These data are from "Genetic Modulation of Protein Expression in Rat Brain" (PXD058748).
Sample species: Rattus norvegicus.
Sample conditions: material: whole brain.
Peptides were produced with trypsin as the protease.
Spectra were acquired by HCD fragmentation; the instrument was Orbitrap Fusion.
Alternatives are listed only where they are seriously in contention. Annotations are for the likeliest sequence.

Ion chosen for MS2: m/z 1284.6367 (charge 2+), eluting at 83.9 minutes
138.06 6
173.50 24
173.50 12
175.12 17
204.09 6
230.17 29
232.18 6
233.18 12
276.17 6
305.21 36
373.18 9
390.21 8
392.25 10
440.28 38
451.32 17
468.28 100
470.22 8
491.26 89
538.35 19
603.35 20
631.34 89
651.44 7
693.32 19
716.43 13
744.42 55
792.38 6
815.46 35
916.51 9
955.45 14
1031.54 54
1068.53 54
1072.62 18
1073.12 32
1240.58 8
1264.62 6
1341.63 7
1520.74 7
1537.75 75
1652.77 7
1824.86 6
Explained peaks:
* 175.12 = y1 +R
* 276.17 = y2 +T
* 390.21 = y3 +N
* 491.26 = y4 +T
* 693.32 = y6 +SD
* 792.38 = y7 +V
* 955.45 = y8 +Y
* 1068.53 = y9 +L
* 1240.58 = y11 +GD
* 1341.63 = y12 +T
* 1537.75 = y14 +PV
* 1652.77 = y15 +D
* 1824.86 = y17 +AT
* 468.28 = b1 +[TMTpro]-Y
* 631.34 = b2 +Y
* 744.42 = b3 +L
* 815.46 = b4 +A
* 916.51 = b5 +T
* 1031.54 = b6 +D
* 373.18 = y3-NH3
* 440.28 = a1
* 603.35 = a2
* 716.43 = a3
* 470.22 = PVTGD internal
* 305.21 = tag ion
Candidate: [TMTpro]-YYLATDPVTGDLYVSDTNTR (confidence 0.99)
PTMs: a TMTpro tag on the N-terminus | Calculated mass: 2567.2716 Da | Precursor error: -5.0 ppm | Matched intensity: 79% | Bond coverage: 16 of 19 | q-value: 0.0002